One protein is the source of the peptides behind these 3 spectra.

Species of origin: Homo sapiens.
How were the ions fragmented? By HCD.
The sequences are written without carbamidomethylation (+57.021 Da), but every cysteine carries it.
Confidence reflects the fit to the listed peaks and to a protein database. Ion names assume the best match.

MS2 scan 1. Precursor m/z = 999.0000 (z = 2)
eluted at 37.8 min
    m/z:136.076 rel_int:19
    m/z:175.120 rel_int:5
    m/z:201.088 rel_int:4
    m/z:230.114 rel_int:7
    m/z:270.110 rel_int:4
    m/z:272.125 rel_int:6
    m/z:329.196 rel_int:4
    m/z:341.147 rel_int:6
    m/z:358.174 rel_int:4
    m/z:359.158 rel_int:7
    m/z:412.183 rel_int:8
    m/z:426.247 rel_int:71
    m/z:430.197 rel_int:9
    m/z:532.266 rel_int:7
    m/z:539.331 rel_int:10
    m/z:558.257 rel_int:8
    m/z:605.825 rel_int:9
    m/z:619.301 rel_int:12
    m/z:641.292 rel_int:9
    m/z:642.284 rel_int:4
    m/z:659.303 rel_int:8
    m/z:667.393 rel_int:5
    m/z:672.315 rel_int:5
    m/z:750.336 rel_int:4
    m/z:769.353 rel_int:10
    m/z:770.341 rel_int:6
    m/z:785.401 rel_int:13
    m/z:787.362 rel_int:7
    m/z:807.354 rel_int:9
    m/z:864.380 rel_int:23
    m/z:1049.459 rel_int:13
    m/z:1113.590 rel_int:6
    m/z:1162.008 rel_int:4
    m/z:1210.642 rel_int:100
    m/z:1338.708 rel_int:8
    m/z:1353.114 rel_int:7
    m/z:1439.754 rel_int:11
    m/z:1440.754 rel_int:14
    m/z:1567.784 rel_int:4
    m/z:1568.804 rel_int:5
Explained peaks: Y immonium = 136.08, y1 = 175.12, AE internal = 201.09, b3 = 230.11, AAE internal = 272.13, y3 = 329.20, b4-H2O = 341.15, QTQ internal = 358.17, b4 = 359.16, b5-H2O = 412.18, y4 = 426.25, b5 = 430.20, y5 = 539.33, b6 = 558.26, y10²⁺ = 605.83, b7-H2O = 641.29, b7-NH3 = 642.28, b7 = 659.30, y6 = 667.39, PPWYQ internal = 672.32, b8-H2O = 769.35, b8-NH3 = 770.34, PPWYQL internal = 785.40, b8 = 787.36, y9 = 1113.59, y10 = 1210.64, y11 = 1338.71, y12 = 1439.75, y12 iso1 = 1440.75
Proposed peptides:
* SAAEAQTQPPWYQLPPGR | 99%

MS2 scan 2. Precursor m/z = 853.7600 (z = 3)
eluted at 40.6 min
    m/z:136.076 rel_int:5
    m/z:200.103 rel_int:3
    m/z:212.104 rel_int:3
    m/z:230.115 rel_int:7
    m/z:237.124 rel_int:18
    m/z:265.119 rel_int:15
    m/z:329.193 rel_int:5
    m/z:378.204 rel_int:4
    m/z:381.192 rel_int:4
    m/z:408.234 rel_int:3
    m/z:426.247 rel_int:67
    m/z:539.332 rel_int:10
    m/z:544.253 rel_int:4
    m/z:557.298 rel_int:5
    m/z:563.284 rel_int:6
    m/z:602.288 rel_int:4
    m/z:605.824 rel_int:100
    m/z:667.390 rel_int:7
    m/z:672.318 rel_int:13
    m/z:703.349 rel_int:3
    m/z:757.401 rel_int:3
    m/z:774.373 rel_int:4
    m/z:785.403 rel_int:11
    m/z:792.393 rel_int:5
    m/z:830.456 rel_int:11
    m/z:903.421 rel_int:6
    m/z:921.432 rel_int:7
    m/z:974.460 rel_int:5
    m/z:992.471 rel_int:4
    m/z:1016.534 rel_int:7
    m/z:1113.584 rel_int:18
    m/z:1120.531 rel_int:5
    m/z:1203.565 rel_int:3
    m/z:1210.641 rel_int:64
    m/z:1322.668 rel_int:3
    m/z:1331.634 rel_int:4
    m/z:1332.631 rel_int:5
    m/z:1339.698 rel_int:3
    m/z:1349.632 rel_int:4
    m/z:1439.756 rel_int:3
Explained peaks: Y immonium = 136.08, AQ internal = 200.10, QT-H2O internal = 212.10, QT internal = 230.12, a2 = 237.12, b2 = 265.12, y3 = 329.19, b3 = 378.20, PPW internal = 381.19, y4-H2O = 408.23, y4 = 426.25, y5 = 539.33, PPWY internal = 544.25, y9²⁺ = 557.30, b5 = 563.28, y10²⁺ = 605.82, y6 = 667.39, PPWYQ internal = 672.32, b7-H2O = 703.35, PPWYQL internal = 785.40, b8 = 792.39, y7 = 830.46, b9-H2O = 903.42, b9 = 921.43, b10-H2O = 974.46, b10 = 992.47, y8 = 1016.53, y9 = 1113.58, b11 = 1120.53, b12-H2O = 1203.57, y10 = 1210.64, b13-H2O = 1331.63, b13-H2O iso1 = 1332.63, b13 = 1349.63, y12 = 1439.76
Proposed peptides:
* TYLGQSAAEAQTQPPWYQLPPGR | 99%

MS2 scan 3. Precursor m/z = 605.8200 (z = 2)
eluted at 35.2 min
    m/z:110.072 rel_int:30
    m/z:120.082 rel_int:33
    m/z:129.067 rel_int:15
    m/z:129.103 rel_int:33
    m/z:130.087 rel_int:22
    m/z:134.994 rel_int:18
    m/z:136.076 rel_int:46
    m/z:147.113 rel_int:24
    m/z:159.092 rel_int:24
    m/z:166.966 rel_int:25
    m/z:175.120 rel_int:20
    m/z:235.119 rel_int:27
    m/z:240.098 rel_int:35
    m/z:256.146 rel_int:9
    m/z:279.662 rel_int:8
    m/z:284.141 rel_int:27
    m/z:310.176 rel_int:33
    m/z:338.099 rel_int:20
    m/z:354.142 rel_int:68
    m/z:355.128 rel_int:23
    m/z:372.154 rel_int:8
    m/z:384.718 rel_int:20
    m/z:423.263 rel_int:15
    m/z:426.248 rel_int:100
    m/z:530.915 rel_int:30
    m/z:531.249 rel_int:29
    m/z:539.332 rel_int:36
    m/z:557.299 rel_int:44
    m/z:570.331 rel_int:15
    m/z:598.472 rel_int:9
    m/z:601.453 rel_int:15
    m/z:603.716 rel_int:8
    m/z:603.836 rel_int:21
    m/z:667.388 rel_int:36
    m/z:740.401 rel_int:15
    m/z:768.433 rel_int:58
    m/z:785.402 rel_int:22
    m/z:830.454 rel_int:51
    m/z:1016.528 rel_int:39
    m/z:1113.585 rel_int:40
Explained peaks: Y immonium = 136.08, W immonium = 159.09, y1 = 175.12, y4 = 426.25, y5 = 539.33, y9²⁺ = 557.30, y6 = 667.39, b6 = 785.40, y7 = 830.45, y8 = 1016.53, y9 = 1113.59
Proposed peptides:
* PPWYQLPPGR | 90%

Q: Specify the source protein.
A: Leukocyte receptor cluster member 1 (LENG1, Q96BZ8).

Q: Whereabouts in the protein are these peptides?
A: TYLGQSAAEAQTQPPWYQLPPGR (115-137), SAAEAQTQPPWYQLPPGR (120-137), PPWYQLPPGR (128-137).

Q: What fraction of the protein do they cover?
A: 9% (23 of 264 residues).